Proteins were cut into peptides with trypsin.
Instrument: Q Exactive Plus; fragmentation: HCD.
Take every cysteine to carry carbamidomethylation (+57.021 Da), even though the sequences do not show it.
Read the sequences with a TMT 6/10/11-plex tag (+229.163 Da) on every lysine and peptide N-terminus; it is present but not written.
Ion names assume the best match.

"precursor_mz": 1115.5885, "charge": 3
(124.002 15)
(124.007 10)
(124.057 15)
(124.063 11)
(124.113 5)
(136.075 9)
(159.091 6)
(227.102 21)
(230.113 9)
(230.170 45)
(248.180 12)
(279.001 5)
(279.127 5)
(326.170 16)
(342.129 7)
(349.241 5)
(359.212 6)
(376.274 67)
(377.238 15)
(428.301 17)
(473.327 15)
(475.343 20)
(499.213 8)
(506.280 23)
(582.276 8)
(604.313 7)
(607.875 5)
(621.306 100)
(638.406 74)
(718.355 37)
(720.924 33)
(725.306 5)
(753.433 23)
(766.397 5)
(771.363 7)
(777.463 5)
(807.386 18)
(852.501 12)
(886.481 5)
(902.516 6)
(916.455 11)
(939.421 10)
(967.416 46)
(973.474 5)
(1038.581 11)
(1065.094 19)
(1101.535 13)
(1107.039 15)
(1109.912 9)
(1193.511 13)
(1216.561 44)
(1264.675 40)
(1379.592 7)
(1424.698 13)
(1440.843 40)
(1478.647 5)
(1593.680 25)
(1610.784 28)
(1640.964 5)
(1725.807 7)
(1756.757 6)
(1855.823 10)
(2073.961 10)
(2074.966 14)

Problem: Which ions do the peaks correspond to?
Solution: y1 +K at 376.274, y2 +P at 473.327, y5^2+ +ILR at 428.301, y8^2+ +MID at 607.875, y10 +PE at 1440.843, y10^2+ at 720.924, y11^2+ +L at 777.463, y12 +S at 1640.964, y13^2+ +Y at 902.516, y16^2+ +PEV at 1065.094, b1 +E at 359.212, b4 +GST at 604.313, b5 +N at 718.355, b7 +PT at 916.455, b8 +G at 973.474, b9 +Q at 1101.535, b10 +D at 1216.561, precursor-NH3^3+ at 1109.912, int PEV at 326.170, int DPE at 342.129, int PTGQD at 499.213, immonium Y at 136.075, intact tag at 230.170

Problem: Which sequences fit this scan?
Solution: EGSTNPTGQDPEVYSLPEMIDILRPK [0.99]
Apparently also in the isolation window: FEDWCPEWVDYVK, charge 2, m/z 1116.05; its peaks: y2 at 475.343, b2 at 506.280, b3 at 621.306, y3 at 638.406, y4 at 753.433, b4 at 807.386, y5 at 852.501, b5 at 967.416, y6 at 1038.581, b7 at 1193.511, y8 at 1264.675, b8 at 1379.592, y9 at 1424.698, b10 at 1593.680, y10 at 1610.784, y11 at 1725.807, b11 at 1756.757, b12 at 1855.823